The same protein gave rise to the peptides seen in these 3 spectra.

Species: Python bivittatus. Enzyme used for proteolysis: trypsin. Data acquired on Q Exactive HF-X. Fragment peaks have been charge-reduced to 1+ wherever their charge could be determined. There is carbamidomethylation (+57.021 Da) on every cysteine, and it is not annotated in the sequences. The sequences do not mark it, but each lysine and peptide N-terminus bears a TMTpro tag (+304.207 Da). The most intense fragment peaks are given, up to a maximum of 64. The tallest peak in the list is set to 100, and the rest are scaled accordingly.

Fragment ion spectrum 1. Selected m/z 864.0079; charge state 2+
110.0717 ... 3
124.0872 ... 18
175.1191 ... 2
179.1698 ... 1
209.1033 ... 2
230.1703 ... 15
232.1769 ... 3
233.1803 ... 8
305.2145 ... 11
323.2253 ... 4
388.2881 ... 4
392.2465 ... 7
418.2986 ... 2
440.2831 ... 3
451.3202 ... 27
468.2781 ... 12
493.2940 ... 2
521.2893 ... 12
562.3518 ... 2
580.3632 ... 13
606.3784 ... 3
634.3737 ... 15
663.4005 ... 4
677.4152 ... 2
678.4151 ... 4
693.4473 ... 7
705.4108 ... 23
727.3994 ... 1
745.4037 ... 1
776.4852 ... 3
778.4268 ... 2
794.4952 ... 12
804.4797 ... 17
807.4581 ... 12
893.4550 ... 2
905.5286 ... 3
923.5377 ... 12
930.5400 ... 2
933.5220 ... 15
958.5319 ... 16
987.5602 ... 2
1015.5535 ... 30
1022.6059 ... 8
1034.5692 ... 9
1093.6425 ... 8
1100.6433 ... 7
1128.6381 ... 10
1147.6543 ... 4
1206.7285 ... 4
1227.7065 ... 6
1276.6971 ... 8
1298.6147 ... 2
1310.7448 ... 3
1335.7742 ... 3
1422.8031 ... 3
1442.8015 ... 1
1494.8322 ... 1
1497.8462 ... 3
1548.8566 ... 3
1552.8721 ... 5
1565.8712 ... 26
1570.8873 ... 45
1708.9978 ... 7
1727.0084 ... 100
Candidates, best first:
  SELAVETLEK [99%]
Assignments:
y1: 451.3202
y2: 580.3632
y3: 693.4473
y4: 794.4952
y5: 923.5377
y6: 1022.6059
y7: 1093.6425
y8: 1206.7285
y9: 1335.7742
b1: 392.2465
b2: 521.2893
b3: 634.3737
b4: 705.4108
b5: 804.4797
b6: 933.5220
b7: 1034.5692
b8: 1147.6543
b9: 1276.6971
y2-H2O: 562.3518
y4-H2O: 776.4852
y5-H2O: 905.5286
a2: 493.2940
a3: 606.3784
a4: 677.4152
p: 1727.0084
cleaved tag: 305.2145

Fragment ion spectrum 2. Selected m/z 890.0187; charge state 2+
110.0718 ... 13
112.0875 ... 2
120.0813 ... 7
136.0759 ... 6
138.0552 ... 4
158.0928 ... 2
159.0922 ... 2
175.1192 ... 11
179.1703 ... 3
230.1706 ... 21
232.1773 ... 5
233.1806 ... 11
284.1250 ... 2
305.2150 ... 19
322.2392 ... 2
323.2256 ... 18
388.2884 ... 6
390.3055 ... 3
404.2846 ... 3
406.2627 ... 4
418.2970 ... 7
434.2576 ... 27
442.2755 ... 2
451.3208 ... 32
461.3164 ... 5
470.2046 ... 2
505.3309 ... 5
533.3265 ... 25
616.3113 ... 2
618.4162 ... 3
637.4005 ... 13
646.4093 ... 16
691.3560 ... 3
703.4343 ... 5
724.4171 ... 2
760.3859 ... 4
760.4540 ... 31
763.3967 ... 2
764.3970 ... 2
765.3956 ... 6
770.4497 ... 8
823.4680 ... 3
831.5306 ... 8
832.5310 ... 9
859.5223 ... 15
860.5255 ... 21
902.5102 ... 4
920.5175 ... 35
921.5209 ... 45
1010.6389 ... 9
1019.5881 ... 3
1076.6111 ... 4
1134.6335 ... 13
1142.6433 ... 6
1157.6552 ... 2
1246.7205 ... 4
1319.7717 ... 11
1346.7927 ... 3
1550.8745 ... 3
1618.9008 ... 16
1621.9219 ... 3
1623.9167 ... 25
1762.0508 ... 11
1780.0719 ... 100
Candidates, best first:
  EVIGGVPGEWK [99%]
Assignments:
y1: 451.3208
y2: 637.4005
y4: 823.4680
y5: 920.5175
y6: 1019.5881
y7: 1076.6111
y9: 1246.7205
b1: 434.2576
b2: 533.3265
b3: 646.4093
b4: 703.4343
b5: 760.4540
b6: 859.5223
b9: 1142.6433
y5-H2O: 902.5102
a1: 406.2627
a2: 505.3309
a3: 618.4162
a6: 831.5306
int. PGE: 284.1250
int. PGEW: 470.2046
immonium W: 159.0922
cleaved tag: 305.2150

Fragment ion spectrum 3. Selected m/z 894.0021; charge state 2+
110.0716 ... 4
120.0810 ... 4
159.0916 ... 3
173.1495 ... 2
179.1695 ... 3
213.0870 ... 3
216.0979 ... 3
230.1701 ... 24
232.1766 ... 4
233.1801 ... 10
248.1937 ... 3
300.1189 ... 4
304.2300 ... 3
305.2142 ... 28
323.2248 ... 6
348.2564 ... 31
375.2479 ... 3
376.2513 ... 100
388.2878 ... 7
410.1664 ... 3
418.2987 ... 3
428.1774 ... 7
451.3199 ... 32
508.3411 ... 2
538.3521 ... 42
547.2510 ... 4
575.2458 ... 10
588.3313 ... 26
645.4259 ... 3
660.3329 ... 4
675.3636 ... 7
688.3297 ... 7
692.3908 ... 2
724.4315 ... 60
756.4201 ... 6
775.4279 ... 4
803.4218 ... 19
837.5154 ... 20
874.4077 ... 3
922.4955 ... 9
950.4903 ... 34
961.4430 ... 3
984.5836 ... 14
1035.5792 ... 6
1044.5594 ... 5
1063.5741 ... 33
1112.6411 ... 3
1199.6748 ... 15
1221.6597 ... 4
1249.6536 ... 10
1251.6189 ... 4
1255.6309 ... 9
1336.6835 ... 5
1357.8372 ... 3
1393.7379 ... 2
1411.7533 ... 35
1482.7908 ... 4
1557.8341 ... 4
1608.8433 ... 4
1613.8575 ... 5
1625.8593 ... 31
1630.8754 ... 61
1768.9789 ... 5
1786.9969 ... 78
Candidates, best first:
  APDSQFIWSK [99%]
Assignments:
y1: 451.3199
y2: 538.3521
y3: 724.4315
y4: 837.5154
y5: 984.5836
y6: 1112.6411
y7: 1199.6748
y9: 1411.7533
b1: 376.2513
b3: 588.3313
b4: 675.3636
b5: 803.4218
b6: 950.4903
b7: 1063.5741
b8: 1249.6536
b9: 1336.6835
y9-H2O: 1393.7379
a1: 348.2564
a5: 775.4279
a6: 922.4955
a7: 1035.5792
a8: 1221.6597
p: 1786.9969
int. PD: 213.0870
int. SQ: 216.0979
int. PDS: 300.1189
int. PDSQ: 428.1774
int. PDSQF: 575.2458
int. PDSQFI: 688.3297
immonium F: 120.0810
immonium W: 159.0916
cleaved tag: 305.2142

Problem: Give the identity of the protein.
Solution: Myomesin-1-like (LOC103061972, A0A9F2QWU4).

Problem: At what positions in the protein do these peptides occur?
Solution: EVIGGVPGEWK (970-980), APDSQFIWSK (1160-1169), SELAVETLEK (1244-1253).

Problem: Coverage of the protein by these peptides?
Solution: 2% of the protein: 31 of 1332 residues.